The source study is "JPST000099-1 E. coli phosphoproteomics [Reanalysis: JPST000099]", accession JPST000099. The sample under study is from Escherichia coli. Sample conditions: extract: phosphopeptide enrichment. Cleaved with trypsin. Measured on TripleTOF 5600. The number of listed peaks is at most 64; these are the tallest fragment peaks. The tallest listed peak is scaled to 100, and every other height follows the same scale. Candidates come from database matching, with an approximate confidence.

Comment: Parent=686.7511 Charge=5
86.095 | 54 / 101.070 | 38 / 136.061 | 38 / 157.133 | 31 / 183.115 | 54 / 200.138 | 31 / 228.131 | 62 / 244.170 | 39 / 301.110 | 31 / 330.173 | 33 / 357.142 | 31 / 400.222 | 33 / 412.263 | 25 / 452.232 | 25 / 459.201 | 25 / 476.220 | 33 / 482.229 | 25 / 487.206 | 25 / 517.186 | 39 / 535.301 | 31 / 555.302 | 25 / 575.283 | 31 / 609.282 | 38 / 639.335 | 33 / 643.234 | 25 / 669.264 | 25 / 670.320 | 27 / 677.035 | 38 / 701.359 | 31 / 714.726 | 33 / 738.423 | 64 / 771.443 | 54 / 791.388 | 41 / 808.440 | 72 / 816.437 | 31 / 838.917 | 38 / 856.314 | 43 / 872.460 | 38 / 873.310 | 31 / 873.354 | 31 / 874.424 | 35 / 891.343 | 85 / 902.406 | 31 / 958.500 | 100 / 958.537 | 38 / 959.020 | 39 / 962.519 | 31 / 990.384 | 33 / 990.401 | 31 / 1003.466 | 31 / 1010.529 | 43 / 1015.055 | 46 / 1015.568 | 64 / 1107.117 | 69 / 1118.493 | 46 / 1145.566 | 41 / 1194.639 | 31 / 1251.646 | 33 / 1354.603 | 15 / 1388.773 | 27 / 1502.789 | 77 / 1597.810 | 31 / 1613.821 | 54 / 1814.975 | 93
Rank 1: DANDTGSTEVQVALLTAQINHLQGHFAEH(+57.02)KK
Conf.: 0.30
Also possible: DANDTGSTEVQVALLTAQINHLQGHFAE(+57.02)HKK [0.20]; DANDTGSTEVQVALLTAQINHLQGH(+57.02)FAEHKK [0.15]; DANDTGSTEVQVALLTAQINHLQGHFAEHK(+57.02)K [0.05]
Peak assignments for the leading candidate:
86.095 | 54 (L/I immonium) / 101.070 | 38 (Q immonium) / 136.061 | 38 (?) / 157.133 | 31 (?) / 183.115 | 54 (?) / 200.138 | 31 (?) / 228.131 | 62 (?) / 244.170 | 39 (?) / 301.110 | 31 (b(3)) / 330.173 | 33 (?) / 357.142 | 31 (?) / 400.222 | 33 (?) / 412.263 | 25 (?) / 452.232 | 25 (?) / 459.201 | 25 (?) / 476.220 | 33 (?) / 482.229 | 25 (?) / 487.206 | 25 (?) / 517.186 | 39 (b(5)) / 535.301 | 31 (?) / 555.302 | 25 (?) / 575.283 | 31 (?) / 609.282 | 38 (?) / 639.335 | 33 (y(16)^3+) / 643.234 | 25 (b(7)-H2O) / 669.264 | 25 (?) / 670.320 | 27 (?) / 677.035 | 38 (y(17)^3+) / 701.359 | 31 (?) / 714.726 | 33 (y(18)^3+) / 738.423 | 64 (?) / 771.443 | 54 (?) / 791.388 | 41 (?) / 808.440 | 72 (y(13)^2+) / 816.437 | 31 (y(6)) / 838.917 | 38 (?) / 856.314 | 43 (?) / 872.460 | 38 (y(14)^2+) / 873.310 | 31 (b(9)-H2O) / 873.354 | 31 (?) / 874.424 | 35 (?) / 891.343 | 85 (b(9)) / 902.406 | 31 (?) / 958.500 | 100 (y(16)^2+) / 958.537 | 38 (?) / 959.020 | 39 (?) / 962.519 | 31 (?) / 990.384 | 33 (?) / 990.401 | 31 (b(10)) / 1003.466 | 31 (?) / 1010.529 | 43 (y(8)) / 1015.055 | 46 (y(17)^2+) / 1015.568 | 64 (?) / 1107.117 | 69 (y(19)^2+) / 1118.493 | 46 (?) / 1145.566 | 41 (?) / 1194.639 | 31 (?) / 1251.646 | 33 (y(10)) / 1354.603 | 15 (?) / 1388.773 | 27 (?) / 1502.789 | 77 (y(12)) / 1597.810 | 31 (y(13)-H2O) / 1613.821 | 54 (y(29)-NH3^2+) / 1814.975 | 93 (y(15))